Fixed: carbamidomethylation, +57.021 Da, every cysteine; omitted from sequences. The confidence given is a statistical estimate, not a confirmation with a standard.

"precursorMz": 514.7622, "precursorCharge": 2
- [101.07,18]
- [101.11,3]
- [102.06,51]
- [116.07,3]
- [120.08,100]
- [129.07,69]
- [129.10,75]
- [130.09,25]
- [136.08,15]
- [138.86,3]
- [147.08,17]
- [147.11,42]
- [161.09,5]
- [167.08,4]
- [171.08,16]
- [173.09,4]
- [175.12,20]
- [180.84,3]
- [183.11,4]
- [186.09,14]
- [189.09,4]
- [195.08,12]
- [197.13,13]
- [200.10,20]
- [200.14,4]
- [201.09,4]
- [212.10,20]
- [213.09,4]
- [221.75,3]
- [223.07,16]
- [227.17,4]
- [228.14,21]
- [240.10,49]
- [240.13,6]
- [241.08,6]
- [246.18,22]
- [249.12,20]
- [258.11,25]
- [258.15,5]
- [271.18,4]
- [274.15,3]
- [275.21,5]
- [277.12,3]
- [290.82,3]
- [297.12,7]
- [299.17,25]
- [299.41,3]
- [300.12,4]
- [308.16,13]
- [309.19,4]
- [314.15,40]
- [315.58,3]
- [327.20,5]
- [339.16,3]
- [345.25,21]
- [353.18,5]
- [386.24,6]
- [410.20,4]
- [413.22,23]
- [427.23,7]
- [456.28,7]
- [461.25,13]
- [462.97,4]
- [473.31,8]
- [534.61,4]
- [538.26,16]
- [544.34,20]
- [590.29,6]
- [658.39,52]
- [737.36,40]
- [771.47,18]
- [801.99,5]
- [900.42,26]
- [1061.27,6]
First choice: KYFEAGSAR (confidence 99%)
Mods: none; Molecular formula: C46H69N13O14; Calculated monoisotopic mass: 1027.5087 Da; Explained intensity: 24%; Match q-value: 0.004; Measured neutral mass: 1027.510 Da
Annotated peaks: 175.12: y1; 461.25: y5; 590.29: y6; 737.36: y7; 900.42: y8; 274.15: b2-H2O; 101.11: a1; 102.06: E immonium; 120.08: F immonium; 136.08: Y immonium
Another precursor seems to contribute: EQINAQVVK (2+, m/z 514.79): 147.11: y1; 246.18: y2; 258.11: b2; 345.25: y3; 473.31: y4; 544.34: y5; 658.39: y6; 771.47: y7

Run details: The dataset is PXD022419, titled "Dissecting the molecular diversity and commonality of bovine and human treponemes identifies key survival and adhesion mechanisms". The sample: organism: Treponema pedis; material: cell pellet. Peptides were produced with trypsin as the protease. Spectrometer: Q Exactive.